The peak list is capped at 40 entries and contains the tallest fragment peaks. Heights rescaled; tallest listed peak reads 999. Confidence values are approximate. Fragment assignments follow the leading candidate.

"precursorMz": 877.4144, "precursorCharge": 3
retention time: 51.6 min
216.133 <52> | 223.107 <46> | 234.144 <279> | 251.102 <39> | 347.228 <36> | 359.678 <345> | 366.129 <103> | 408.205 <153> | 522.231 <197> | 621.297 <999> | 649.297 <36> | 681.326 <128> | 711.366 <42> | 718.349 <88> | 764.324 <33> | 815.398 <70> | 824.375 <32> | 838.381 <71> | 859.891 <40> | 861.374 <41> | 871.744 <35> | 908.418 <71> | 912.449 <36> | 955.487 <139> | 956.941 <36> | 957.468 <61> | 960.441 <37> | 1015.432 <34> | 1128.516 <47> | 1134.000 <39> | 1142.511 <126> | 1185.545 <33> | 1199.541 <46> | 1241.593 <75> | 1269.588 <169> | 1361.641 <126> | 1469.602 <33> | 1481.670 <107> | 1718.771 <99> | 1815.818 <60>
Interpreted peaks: {"621.30": "b5", "359.68": "b6++", "234.14": "y2", "522.23": "b4", "1269.59": "b11", "408.21": "b7++", "955.49": "y8", "681.33": "y11++", "1142.51": "b19++", "1361.64": "y11", "1481.67": "b13", "366.13": "int(SYD)", "1718.77": "y14", "718.35": "b6", "1241.59": "a11", "908.42": "y15++", "838.38": "b14++", "815.40": "b7", "1815.82": "y15", "216.13": "y2-H2O", "223.11": "int(SY-CO)", "711.37": "y6", "859.89": "y14++", "251.10": "int(SY)", "1134.00": "b19-NH3++", "960.44": "b16++", "347.23": "y3", "649.30": "int(PPPPME)", "912.45": "b8", "956.94": "y16++", "871.74": "p-NH3+++", "1185.55": "y20-NH3++"}
Potential peptides:
1) RSYDVPPPPMEPDH(+57.02)PFYSNISK (0.90)
Molecular formula: C119H172N30O36S
Intensity explained: 92%
Cleavages seen: 11 of 21
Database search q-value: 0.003
Measured neutral mass: 2629.221 Da

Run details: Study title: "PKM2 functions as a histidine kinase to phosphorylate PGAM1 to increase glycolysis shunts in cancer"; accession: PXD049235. The origin of the sample is Homo sapiens. Sample conditions: strain: A549; material: cells; extract: PGAM1 immunoprecipitate, in-gel digest. Proteins were proteolysed with trypsin. Measured on Q Exactive HF (HCD).